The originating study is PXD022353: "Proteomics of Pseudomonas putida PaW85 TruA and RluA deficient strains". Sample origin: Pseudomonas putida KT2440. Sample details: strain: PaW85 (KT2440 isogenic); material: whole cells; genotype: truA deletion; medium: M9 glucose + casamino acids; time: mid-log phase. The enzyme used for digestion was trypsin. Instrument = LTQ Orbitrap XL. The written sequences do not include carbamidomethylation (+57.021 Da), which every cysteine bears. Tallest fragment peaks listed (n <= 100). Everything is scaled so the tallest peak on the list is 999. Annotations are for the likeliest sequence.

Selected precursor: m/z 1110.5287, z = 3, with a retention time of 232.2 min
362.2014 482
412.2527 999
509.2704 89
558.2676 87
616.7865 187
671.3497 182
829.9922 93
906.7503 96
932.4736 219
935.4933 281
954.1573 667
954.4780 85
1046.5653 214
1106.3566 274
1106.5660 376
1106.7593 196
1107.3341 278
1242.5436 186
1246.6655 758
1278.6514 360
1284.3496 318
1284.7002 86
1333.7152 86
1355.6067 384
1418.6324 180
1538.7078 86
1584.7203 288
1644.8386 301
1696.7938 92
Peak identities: y3 = 362.2014 | y4 = 509.2704 | b5 = 558.2676 | b11++ = 616.7865 | b6 = 671.3497 | y10 = 1242.5436 | y11 = 1355.6067 | b12 = 1418.6324 | y13 = 1584.7203 | b14 = 1644.8386
Proposed peptide: HYSAVLATCQTWLLTTQIDCEESLFSQK (confidence 0.90)
Mods: only the fixed ones | Chemical formula: C146H225N37O48S2 | Bonds covered: 10 of 27 | Protein: Tryptophan 2-monooxygenase (davB, Q88QV1) | Precursor neutral mass: 3328.564 Da